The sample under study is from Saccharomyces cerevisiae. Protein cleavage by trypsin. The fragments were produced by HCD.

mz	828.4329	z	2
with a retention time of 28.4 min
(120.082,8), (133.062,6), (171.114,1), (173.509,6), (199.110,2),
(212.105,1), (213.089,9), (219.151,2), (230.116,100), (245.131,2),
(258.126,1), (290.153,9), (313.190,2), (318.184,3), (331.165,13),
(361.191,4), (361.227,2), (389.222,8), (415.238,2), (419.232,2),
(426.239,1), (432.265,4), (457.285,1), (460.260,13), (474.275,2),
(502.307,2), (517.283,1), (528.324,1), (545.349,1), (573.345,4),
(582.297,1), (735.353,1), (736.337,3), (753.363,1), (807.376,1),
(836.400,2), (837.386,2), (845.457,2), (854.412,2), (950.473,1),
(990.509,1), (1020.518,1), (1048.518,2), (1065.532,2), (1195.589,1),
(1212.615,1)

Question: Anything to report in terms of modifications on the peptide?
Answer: No, there is none to report.

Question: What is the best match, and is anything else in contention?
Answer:
* AAFVAIGNTYGFLTPN - 99%

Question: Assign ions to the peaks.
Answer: 120.082 [imm. F]; 133.062 [y1]; 171.114 [internal VA]; 199.110 [internal TP]; 212.105 [y2-H2O]; 213.089 [y2-NH3]; 230.116 [y2]; 290.153 [b3]; 318.184 [internal AFV]; 331.165 [y3]; 361.227 [a4]; 389.222 [b4]; 419.232 [internal GFLT]; 426.239 [y4-H2O]; 432.265 [a5]; 460.260 [b5]; 545.349 [a6]; 573.345 [b6]; 845.457 [b9]; 990.509 [b10-H2O]; 1048.518 [b11-NH3]; 1195.589 [b12-NH3]; 1212.615 [b12]

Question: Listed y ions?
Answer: y1, y2 and y3.

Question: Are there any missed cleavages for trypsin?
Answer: Count: 0.

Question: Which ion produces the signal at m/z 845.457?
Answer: Ion: b9. m/z: 845.457. Corresponds to the first 9 residues (AAFVAIGNT), charge 1+.